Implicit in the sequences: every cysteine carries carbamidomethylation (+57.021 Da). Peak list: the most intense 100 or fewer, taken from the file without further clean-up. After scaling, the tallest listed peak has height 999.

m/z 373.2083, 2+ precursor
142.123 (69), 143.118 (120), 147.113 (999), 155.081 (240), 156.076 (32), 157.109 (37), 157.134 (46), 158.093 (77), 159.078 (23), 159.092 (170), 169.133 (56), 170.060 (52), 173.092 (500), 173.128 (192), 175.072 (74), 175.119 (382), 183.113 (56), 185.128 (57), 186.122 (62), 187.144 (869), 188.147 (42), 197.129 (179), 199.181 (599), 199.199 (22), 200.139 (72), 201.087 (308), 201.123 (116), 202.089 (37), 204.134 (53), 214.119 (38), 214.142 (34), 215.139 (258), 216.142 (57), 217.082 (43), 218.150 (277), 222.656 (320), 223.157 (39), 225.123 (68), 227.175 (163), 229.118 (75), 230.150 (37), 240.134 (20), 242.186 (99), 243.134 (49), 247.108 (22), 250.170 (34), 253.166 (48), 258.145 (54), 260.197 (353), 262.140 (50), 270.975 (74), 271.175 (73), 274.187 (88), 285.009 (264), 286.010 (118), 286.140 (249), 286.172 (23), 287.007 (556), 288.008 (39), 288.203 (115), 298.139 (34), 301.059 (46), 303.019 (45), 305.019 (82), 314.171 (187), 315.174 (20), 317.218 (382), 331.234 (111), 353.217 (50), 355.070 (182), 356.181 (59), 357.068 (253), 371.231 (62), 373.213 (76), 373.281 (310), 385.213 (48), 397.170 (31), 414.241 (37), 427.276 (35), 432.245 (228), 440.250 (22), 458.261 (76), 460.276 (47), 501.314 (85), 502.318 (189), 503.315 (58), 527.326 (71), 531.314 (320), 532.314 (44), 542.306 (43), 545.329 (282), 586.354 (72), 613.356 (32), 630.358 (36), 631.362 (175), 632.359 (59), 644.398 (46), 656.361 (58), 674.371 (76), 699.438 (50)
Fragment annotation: y1+ = 147.113, y2+ = 260.197, y3+ = 317.218, y4+ = 432.245, y5+ = 545.329, y6+ = 674.371, b2+ = 201.087, b3+ = 314.171, y2-H2O+ = 242.186, y6-H2O+ = 656.361, a2+ = 173.092, IDG internal = 286.140, b2+ isotope = 202.089, b3+ isotope = 315.174
Plausible peptides:
1. AEIDGLK, probability 0.99
Modifications: none
Formula: C32H56N8O12
Calculated mass: 744.4018 Da
Precursor error: +0.4 ppm
Intensity explained: 28%
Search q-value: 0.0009
From protein: Keratin, type II cytoskeletal 8 (KRT8, A0A5F5PVN6)
Neutral mass: 744.402 Da
Residues the ladder does not order: none

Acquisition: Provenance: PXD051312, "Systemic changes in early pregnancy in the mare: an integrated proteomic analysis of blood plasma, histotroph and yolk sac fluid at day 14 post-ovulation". The sample was obtained from Equus caballus. Enzyme used for proteolysis: trypsin. Fragmentation technique: HCD.